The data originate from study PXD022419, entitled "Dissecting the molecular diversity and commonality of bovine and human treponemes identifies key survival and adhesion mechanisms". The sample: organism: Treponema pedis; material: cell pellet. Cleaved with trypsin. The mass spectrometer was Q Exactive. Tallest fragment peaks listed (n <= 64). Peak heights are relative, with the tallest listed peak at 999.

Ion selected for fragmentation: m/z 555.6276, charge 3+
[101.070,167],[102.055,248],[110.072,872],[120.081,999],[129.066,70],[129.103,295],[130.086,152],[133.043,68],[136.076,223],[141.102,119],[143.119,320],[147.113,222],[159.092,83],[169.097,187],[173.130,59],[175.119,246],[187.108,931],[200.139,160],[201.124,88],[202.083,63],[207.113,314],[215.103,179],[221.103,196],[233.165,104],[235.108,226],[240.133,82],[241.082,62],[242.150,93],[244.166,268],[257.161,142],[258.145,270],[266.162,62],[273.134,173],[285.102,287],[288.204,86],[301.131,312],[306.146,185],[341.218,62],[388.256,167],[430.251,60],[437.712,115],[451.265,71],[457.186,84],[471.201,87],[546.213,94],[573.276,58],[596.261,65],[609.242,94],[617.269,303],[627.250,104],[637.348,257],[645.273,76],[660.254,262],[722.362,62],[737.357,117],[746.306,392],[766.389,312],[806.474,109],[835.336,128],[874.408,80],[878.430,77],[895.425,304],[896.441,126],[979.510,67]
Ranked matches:
* HYSTQEISAFILQK 90%
Mass error: +2.4 ppm
Share of listed intensity explained: 43%
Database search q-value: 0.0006
Measured neutral mass: 1663.861 Da
Order not fixed by the main ion series: H1-Y2, S3-Q5, S8-I11, L12-Q13
Fragment ions: 101.070 imm(Q), 102.055 imm(E), 110.072 imm(H), 120.081 imm(F), 129.103 y1-H2O, 130.086 y1-NH3, 136.076 imm(Y), 147.113 y1, 257.161 y2-H2O, 258.145 y2-NH3, 273.134 a2, 301.131 b2, 306.146 int SAF, 388.256 y3, 471.201 b4-H2O, 617.269 b5, 746.306 b6, 806.474 y7